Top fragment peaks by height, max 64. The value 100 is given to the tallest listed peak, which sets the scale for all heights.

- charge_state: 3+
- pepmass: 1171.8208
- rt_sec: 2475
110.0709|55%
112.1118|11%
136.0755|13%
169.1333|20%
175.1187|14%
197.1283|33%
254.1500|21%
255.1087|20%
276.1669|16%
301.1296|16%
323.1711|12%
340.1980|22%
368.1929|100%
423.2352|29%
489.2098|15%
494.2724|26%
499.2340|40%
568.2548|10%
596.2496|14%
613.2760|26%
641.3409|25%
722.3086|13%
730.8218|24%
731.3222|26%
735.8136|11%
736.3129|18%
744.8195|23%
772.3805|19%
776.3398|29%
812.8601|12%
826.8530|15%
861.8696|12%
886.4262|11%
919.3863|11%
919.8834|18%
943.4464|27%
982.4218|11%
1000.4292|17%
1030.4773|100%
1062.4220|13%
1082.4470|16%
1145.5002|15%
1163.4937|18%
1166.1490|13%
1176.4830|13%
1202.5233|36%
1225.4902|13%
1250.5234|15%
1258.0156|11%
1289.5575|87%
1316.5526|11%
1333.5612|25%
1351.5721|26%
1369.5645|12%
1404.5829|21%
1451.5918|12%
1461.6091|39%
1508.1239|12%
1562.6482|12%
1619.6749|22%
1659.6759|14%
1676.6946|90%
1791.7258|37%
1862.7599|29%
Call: no peptide assigned
Neutral mass: 3512.441 Da

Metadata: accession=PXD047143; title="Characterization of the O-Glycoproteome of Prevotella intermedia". Source species: Prevotella intermedia ATCC 25611 = DSM 20706. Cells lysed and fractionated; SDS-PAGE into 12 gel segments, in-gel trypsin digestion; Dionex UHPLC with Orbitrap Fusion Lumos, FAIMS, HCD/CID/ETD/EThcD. Experimental condition: strain: ATCC 25611. Digest: trypsin. The experiment used Orbitrap Fusion Lumos as its mass spectrometer.